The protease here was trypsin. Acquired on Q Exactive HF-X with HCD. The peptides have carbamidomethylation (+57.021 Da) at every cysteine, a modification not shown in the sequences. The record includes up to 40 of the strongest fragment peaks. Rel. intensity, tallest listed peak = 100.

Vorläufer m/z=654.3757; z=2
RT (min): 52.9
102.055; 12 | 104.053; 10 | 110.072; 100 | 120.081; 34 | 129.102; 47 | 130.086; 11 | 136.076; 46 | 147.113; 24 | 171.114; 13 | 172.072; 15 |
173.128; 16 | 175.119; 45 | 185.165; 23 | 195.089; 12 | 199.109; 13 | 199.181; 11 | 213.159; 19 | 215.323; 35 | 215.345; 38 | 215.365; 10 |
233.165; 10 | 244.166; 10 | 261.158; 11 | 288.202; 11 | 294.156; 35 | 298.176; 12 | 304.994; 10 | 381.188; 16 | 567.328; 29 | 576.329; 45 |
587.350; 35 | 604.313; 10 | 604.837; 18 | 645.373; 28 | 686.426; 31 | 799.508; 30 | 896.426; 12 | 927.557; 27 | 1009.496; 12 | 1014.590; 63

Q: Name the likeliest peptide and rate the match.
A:
1. VGHSQLVGEIIR: confident

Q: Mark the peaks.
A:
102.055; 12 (immonium E) | 104.053; 10 (?) | 110.072; 100 (immonium H) | 120.081; 34 (?) | 129.102; 47 (a2) | 130.086; 11 (?) | 136.076; 46 (?) | 147.113; 24 (?) | 171.114; 13 (?) | 172.072; 15 (?) |
173.128; 16 (?) | 175.119; 45 (y1) | 185.165; 23 (internal LV-CO) | 195.089; 12 (internal GH) | 199.109; 13 (?) | 199.181; 11 (?) | 213.159; 19 (internal LV) | 215.323; 35 (?) | 215.345; 38 (?) | 215.365; 10 (?) |
233.165; 10 (?) | 244.166; 10 (?) | 261.158; 11 (?) | 288.202; 11 (y2) | 294.156; 35 (b3) | 298.176; 12 (?) | 304.994; 10 (?) | 381.188; 16 (b4) | 567.328; 29 (b11(2+)) | 576.329; 45 (y10(2+)) |
587.350; 35 (y5) | 604.313; 10 (b6-H2O) | 604.837; 18 (y11(2+)) | 645.373; 28 (precursor-H2O(2+)) | 686.426; 31 (y6) | 799.508; 30 (y7) | 896.426; 12 (?) | 927.557; 27 (y8) | 1009.496; 12 (?) | 1014.590; 63 (y9)

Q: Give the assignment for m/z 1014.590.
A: Ion y9 is the peak at m/z 1014.590: the last 9 residues (SQLVGEIIR), charge 1+.

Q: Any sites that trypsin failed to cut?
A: Count: 0.

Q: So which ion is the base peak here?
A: Identity of m/z 110.072: immonium H - the immonium ion of histidine.